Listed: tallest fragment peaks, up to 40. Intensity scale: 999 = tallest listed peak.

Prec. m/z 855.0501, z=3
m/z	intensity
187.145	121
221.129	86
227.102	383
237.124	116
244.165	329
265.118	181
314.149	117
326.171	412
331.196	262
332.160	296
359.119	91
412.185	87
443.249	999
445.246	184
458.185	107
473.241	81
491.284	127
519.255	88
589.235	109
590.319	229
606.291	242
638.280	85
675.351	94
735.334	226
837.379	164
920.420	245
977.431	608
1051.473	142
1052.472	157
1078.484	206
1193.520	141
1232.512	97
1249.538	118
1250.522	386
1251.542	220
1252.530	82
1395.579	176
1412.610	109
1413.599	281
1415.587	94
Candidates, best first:
1. FTTIMVDNEVYGN(deam)TGGQESGMSPK (prob. 95%)
Chemical formula: C108H167N27O41S2
Precursor error: +1.2 ppm
Intensity explained: 54%
Fragment assignments: {"977.431": "y10", "1250.522": "y13", "244.165": "y2", "332.160": "b3-H2O", "1413.599": "y14", "331.196": "y3", "920.420": "y9", "606.291": "y6", "735.334": "y7", "1078.484": "y11", "445.246": "b4-H2O", "1395.579": "y14-H2O", "1052.472": "b9+i", "1051.473": "b9", "1193.520": "y12", "458.185": "internal VDNE", "1232.512": "y13-H2O", "675.351": "b6-H2O", "359.119": "internal DNE", "519.255": "y5", "221.129": "a2"}

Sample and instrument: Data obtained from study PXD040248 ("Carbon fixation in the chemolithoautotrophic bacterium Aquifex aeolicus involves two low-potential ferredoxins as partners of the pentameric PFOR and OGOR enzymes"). The sample is from Aquifex aeolicus. Sample conditions: strain: VF5; material: cells; medium: SME mineral medium with thiosulfate under H2/CO2; time: late exponential phase; extract: total protein extract (5% SDS), S-Trap digestion. The digestion used trypsin. Instrument used: Q Exactive. Fragmentation used: HCD.